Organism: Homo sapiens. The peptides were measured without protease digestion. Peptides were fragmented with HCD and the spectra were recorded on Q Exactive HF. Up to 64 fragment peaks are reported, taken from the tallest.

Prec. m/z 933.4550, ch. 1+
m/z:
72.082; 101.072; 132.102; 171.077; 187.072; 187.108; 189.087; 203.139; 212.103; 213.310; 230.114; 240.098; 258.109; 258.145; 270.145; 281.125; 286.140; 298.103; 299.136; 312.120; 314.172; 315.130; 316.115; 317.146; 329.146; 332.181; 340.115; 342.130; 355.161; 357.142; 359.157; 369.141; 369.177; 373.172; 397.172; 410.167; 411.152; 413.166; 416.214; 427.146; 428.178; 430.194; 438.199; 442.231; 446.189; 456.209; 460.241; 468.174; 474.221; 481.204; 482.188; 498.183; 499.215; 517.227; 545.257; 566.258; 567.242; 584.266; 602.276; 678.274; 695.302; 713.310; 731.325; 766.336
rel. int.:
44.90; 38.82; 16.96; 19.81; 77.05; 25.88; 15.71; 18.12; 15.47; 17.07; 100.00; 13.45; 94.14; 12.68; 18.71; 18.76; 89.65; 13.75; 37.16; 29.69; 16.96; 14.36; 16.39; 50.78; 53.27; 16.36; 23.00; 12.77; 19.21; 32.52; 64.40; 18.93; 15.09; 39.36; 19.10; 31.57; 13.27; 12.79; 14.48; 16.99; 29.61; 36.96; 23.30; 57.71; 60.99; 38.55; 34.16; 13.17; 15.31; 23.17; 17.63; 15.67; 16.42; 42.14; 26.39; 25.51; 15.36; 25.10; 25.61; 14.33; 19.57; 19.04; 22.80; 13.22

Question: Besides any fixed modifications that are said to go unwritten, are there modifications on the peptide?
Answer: No, none.

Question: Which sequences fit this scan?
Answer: GEVSTQEAL - 0.99

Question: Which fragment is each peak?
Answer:
72.082 → immonium V
101.072 → immonium Q
132.102 → y1
187.072 → b2
203.139 → y2
258.145 → a3
286.140 → b3
299.136 → internal-STQ-18
314.172 → y3-18
317.146 → internal-STQ
329.146 → internal-QEA
332.181 → y3
355.161 → b4-18
359.157 → internal-TQE
373.172 → b4
416.214 → internal-VSTQ
430.194 → internal-TQEA
442.231 → y4-18
446.189 → internal-STQE
456.209 → b5-18
460.241 → y4
474.221 → b5
584.266 → b6-18
602.276 → b6
713.310 → b7-18
731.325 → b7